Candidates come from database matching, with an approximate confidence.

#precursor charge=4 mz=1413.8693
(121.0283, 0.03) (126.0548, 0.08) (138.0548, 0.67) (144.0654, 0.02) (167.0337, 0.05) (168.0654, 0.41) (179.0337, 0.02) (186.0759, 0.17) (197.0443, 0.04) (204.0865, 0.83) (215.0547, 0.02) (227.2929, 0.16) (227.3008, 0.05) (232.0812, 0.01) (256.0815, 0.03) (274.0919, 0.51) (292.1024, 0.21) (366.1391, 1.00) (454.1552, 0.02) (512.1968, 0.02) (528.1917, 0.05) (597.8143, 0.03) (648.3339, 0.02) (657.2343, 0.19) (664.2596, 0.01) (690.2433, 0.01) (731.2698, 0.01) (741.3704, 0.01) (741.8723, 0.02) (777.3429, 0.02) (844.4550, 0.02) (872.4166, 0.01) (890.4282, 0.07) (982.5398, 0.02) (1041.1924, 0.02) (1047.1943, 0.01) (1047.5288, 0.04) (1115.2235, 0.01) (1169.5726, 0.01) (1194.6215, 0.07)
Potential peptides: none found
Neutral mass: 5651.448 Da

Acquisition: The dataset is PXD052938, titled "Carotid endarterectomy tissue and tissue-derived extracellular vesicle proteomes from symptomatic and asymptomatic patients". The specimen is from Homo sapiens. Proteolytic enzyme: trypsin. Note that the data were acquired on Orbitrap Exploris 480 with HCD fragmentation.